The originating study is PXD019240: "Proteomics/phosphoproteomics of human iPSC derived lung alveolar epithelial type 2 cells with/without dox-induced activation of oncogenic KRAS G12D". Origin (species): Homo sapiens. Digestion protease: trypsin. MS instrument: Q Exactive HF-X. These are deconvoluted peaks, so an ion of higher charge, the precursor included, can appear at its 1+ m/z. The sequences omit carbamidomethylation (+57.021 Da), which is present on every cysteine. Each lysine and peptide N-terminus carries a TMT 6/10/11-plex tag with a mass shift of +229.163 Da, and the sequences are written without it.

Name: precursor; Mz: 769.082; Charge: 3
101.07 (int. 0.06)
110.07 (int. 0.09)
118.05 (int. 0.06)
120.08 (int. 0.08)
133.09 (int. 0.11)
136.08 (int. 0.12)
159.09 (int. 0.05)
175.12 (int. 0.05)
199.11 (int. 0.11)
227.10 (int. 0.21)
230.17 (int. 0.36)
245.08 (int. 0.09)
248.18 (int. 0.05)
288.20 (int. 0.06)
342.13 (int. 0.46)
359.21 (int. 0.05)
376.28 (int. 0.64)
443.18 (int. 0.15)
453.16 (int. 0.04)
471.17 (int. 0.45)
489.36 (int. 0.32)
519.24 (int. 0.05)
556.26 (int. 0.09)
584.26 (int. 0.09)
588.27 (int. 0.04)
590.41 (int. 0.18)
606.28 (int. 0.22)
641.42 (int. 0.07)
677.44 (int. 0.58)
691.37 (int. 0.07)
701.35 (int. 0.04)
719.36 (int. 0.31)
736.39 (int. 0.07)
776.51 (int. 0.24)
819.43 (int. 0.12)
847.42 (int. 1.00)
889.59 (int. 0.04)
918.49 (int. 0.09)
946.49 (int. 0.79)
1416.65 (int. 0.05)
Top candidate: ECSLQVPEDELVSTLK (almost certain, 99%)
PTMs: only the fixed ones | Chemical formula: C94[13C]8H171N21[15N]2O34S | Share of listed intensity explained: 86% | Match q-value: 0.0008 | Organism: Homo sapiens | Observed mass: 2304.224 Da
Fragment matches:
| m/z | ion |
|---|---|
| 101.07 | imm Q |
| 199.11 | internal-PE-CO |
| 227.10 | internal-PE |
| 230.17 | whole tag |
| 245.08 | internal-ED |
| 342.13 | internal-PED |
| 359.21 | b1 |
| 376.28 | y1 |
| 471.17 | internal-PEDE |
| 489.36 | y2 |
| 519.24 | b2 |
| 584.26 | internal-PEDEL |
| 588.27 | b3-H2O |
| 590.41 | y3 |
| 606.28 | b3 |
| 677.44 | y4 |
| 691.37 | a4 |
| 701.35 | b4-H2O |
| 719.36 | b4 |
| 776.51 | y5 |
| 819.43 | a5 |
| 847.42 | b5 |
| 889.59 | y6 |
| 918.49 | a6 |
| 946.49 | b6 |
| 1416.65 | b10 |